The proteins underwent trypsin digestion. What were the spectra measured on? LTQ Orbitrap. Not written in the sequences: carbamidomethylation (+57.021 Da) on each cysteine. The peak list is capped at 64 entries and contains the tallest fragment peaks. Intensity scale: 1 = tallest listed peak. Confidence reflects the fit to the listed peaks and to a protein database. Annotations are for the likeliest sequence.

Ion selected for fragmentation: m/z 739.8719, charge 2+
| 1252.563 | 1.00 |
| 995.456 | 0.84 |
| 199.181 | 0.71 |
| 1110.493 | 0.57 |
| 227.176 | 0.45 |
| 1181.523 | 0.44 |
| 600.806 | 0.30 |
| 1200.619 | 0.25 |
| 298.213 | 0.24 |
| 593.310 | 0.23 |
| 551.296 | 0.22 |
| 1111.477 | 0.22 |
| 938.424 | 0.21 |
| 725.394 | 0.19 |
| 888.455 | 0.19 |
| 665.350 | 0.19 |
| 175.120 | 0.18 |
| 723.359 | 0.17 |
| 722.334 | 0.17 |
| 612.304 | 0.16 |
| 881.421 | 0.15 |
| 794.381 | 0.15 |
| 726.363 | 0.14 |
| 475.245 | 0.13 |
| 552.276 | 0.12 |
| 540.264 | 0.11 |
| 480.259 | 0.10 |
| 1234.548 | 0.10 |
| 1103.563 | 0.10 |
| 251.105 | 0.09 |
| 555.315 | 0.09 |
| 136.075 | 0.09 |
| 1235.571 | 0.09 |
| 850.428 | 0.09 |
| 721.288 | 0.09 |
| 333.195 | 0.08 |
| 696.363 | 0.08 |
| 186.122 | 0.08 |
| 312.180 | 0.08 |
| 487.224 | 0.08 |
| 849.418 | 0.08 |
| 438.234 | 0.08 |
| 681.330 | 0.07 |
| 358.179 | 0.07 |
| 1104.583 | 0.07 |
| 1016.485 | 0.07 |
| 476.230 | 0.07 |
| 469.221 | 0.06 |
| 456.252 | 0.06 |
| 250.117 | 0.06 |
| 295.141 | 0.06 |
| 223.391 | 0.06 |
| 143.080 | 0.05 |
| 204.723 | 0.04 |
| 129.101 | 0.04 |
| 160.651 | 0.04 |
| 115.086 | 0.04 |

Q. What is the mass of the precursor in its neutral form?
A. 1477.729 Da = 2 × (m/z − 1.00728).

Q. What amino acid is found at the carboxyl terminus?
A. R = arginine.

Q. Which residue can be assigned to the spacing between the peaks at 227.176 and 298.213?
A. Observed difference: 71.037. Matching residue: alanine (A). Residue mass: 71.037.

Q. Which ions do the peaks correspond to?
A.
175.120 y1 +R
480.259 y4 +FTG
551.296 y5 +A
794.381 y7 +EN
881.421 y8 +S
938.424 y9 +G
995.456 y10 +G
1110.493 y11 +N(+0.98)
1181.523 y12 +A
1252.563 y13 +A
227.176 b2 +II
298.213 b3 +A
1234.548 y13-H2O
199.181 a2

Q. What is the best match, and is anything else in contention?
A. IIAAN(+0.98)GGSENAFTGR (confidence 90%)

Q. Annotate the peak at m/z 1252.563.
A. m/z 1252.563 represents y13, namely the last 13 residues (AANGGSENAFTGR), charge 1+.

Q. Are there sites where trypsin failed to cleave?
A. None.

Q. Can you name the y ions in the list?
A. y1, y4, y5, y7, y8, y9, y10, y11, y12 and y13.

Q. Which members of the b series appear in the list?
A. b2 and b3.